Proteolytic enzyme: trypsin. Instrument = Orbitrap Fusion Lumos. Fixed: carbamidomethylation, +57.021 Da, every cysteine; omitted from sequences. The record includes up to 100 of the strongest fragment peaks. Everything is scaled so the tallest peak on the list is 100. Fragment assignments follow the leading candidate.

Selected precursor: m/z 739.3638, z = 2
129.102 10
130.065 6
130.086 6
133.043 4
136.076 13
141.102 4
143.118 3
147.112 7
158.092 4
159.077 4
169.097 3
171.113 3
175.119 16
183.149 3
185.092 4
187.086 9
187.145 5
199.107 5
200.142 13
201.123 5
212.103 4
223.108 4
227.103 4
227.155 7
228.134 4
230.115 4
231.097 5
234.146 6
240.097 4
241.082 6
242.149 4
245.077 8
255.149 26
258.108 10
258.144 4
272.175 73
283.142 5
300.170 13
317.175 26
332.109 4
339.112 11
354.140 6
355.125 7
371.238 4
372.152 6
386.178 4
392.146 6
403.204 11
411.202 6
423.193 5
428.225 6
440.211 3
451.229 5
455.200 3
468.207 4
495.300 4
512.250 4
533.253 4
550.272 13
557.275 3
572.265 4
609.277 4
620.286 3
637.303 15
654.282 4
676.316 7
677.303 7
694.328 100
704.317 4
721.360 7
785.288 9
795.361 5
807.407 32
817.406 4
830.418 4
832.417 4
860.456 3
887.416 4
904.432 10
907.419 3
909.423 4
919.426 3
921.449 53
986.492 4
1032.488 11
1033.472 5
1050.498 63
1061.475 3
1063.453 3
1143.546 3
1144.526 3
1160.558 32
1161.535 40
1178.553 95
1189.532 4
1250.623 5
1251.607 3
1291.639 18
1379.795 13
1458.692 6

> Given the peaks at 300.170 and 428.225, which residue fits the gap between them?
Gap of 128.055 observed, consistent with residue mass 128.059 for glutamine (Q).

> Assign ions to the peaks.
175.119 (y1 +R) | 403.204 (y4 +GGN) | 550.272 (y5 +F) | 637.303 (y6 +S) | 694.328 (y7 +G) | 807.407 (y8 +I) | 921.449 (y9 +N) | 1050.498 (y10 +E) | 1178.553 (y11 +Q) | 1291.639 (y12 +I) | 300.170 (b2 +WI) | 428.225 (b3 +Q) | 557.275 (b4 +E) | 158.092 (y1-NH3) | 386.178 (y4-NH3) | 533.253 (y5-NH3) | 620.286 (y6-NH3) | 676.316 (y7-H2O) | 677.303 (y7-NH3) | 904.432 (y9-NH3) | 1032.488 (y10-H2O) | 1033.472 (y10-NH3) | 1161.535 (y11-NH3) | 411.202 (b3-NH3) | 654.282 (b5-NH3) | 272.175 (a2) | 143.118 (internal IG-CO) | 171.113 (internal IG) | 228.134 (internal NI) | 230.115 (internal QE-CO) | 240.097 (internal QE-H2O) | 242.149 (internal IQ) | 258.108 (internal QE) | 258.144 (internal IGS) | 354.140 (internal QEN-H2O) | 372.152 (internal QEN)

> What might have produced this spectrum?
WIQENIGSFGGNR (very high)

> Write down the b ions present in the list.
b2, b3 and b4.